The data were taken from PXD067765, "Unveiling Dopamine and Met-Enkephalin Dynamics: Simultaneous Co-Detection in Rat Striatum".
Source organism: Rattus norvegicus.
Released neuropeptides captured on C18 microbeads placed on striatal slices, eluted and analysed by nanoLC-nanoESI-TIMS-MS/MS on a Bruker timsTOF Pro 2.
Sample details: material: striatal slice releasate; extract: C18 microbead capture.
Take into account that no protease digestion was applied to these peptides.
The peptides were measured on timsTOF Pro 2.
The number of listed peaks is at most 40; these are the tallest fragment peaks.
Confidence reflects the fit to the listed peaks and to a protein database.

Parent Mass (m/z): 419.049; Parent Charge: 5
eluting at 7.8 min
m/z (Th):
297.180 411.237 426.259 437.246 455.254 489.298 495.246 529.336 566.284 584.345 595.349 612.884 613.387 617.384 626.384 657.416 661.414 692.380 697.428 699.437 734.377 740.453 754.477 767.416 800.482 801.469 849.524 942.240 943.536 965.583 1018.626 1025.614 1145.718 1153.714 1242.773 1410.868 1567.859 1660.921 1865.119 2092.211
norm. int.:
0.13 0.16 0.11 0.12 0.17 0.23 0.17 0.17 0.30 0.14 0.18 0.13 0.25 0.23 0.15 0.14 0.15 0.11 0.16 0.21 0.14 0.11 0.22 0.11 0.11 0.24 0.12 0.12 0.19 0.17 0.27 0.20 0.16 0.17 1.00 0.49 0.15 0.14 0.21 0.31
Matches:
#1 PEPAKSAPAPKKGSKKAVTKA, strong
PTMs: none | Monoisotopic mass: 2090.2212 Da | Bond coverage: 8 of 20 | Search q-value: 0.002 | Order taken from the database: P1-E2, P3-A7, G13-K15, A17-A21
Peak identities: 1242.773 [y12] | 1410.868 [y14] | 613.387 [y12-NH3++] | 617.384 [y6] | 489.298 [y5] | 1865.119 [y19] | 455.254 [int(PAKSA)] | 1145.718 [y11] | 697.428 [y14-NH3++] | 626.384 [int(PKKGSK)] | 657.416 [y13++] | 297.180 [y9+++] | 612.884 [y12-H2O++]